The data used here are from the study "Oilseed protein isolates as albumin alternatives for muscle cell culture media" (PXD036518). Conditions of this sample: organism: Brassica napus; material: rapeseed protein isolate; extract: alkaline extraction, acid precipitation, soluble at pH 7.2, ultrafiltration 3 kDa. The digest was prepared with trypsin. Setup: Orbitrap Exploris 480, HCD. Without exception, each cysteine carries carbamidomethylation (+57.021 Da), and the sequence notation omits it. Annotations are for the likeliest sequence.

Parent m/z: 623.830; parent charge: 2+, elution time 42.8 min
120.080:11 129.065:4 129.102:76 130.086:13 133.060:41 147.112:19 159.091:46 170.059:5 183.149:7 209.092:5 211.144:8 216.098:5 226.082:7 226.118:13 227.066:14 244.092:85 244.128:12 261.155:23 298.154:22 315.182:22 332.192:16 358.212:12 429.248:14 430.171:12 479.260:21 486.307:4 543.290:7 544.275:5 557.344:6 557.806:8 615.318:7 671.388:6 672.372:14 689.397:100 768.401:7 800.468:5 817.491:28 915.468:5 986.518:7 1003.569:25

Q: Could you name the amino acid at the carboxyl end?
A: Lysine, symbol K.

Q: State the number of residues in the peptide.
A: 10 residues long.

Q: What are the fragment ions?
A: 147.11 y1 +K, 261.16 y2 +N, 332.19 y3 +A, 479.26 y4 +F, 689.40 y6 +PI, 817.49 y7 +K, 1003.57 y8 +W, 244.09 b2 +DQ, 430.17 b3 +W, 768.40 b6 +KPI, 915.47 b7 +F, 129.10 y1-H2O, 130.09 y1-NH3, 244.13 y2-NH3, 672.37 y6-NH3, 800.47 y7-NH3, 557.81 y9-NH3^2, 226.08 b2-H2O, 227.07 b2-NH3, 216.10 a2, 615.32 p-NH3^2, 183.15 int(PI-CO), 211.14 int(PI), 315.18 int(WK), 358.21 int(PIF), 429.25 int(PIFA), 486.31 int(KPIF), 543.29 int(PIFAN), 120.08 immonium F, 159.09 immonium W

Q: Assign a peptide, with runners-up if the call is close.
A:
* DQWKPIFANK | firm, 99%

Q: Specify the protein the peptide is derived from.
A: Cupin type-1 domain-containing protein (HID58_056480, A0ABQ8APP6, Brassica napus), residues 62 to 71; number of other genes with the same peptide: 4.

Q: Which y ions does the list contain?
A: y1, y2, y3, y4, y6, y7 and y8.

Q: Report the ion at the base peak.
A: That peak, m/z 689.397, is y6: the last 6 residues (PIFANK), charge 1+.